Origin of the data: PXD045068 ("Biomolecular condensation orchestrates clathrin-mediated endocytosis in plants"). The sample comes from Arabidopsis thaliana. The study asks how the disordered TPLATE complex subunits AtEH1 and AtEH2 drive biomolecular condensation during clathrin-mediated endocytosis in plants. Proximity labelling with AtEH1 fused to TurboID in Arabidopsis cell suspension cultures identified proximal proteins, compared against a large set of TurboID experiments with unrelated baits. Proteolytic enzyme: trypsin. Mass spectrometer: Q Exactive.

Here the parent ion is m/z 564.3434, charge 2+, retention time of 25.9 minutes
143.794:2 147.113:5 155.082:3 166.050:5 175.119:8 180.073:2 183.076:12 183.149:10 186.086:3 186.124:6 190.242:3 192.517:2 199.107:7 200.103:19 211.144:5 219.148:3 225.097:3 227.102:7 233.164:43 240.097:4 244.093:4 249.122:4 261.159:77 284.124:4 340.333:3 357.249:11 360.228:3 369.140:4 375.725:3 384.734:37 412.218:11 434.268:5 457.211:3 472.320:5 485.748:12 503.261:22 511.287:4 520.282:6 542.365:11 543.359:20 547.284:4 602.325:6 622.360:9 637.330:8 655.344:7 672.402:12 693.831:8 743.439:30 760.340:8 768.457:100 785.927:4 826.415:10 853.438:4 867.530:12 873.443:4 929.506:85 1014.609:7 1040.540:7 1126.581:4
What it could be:
- IFVPEGKPLK 0.99
Modified residues: none | Chemical formula: C55H90N12O13 | Calculated mass: 1126.6750 Da | Explained intensity: 50% | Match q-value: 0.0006 | Observed mass: 1126.672 Da
Fragment ions:
m/z 147.113: y1
m/z 183.149: internal PL-CO
m/z 186.124: internal GK
m/z 199.107: internal PE-CO
m/z 211.144: internal PL
m/z 227.102: internal PE
m/z 233.164: a2
m/z 261.159: b2
m/z 284.124: internal PEG
m/z 357.249: y3
m/z 360.228: b3
m/z 375.725: y7-H2O²⁺
m/z 384.734: y7²⁺
m/z 412.218: internal PEGK
m/z 434.268: y8²⁺
m/z 542.365: y5
m/z 622.360: internal PEGKPL
m/z 768.457: y7
m/z 867.530: y8
Another precursor seems to contribute: AQGEAEAILAR (2+, m/z 564.80): y1 175.119, b2 200.103, y4 472.320, y5 543.359, y6 672.402, y7 743.439, y9 929.506